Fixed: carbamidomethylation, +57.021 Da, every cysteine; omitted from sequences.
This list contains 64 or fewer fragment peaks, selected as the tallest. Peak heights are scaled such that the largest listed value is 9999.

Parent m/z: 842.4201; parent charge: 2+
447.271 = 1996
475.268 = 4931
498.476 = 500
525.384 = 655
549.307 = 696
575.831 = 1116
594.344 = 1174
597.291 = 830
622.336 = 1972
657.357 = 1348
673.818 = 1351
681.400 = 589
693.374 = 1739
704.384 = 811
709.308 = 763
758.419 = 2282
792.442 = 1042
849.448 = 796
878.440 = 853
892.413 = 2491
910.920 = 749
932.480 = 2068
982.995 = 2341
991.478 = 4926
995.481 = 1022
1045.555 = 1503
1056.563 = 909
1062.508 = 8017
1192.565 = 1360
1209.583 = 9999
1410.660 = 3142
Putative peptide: (-17.03)-QLLHFAVSDVSDDVR (confidence 90%)
PTMs: cyclisation to pyroglutamate on the N-terminus; Chemical formula: C74H114N20O25; Calculated monoisotopic mass: 1682.8264 Da; Precursor mass error: -0.4 ppm; Matched intensity: 69%; Bond coverage: 6 of 14; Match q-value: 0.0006; Order not shown by the fragments: Q1-L3, S8-D13, V14-R15
Ions assigned: 447.271 (a4+) | 475.268 (b4+) | 594.344 (a5+) | 622.336 (b5+) | 673.818 (y12++) | 693.374 (b6+) | 792.442 (b7+) | 892.413 (y8+) | 991.478 (y9+) | 1062.508 (y10+) | 1192.565 (y11-NH3+) | 1209.583 (y11+) | 1410.660 (b13+)

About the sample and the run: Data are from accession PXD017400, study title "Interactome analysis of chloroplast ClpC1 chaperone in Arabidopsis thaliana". The material is from Arabidopsis thaliana. Experimental condition: material: rosette leaf, StrepTactin affinity eluate. Enzyme: trypsin. The instrument in this experiment was Q Exactive.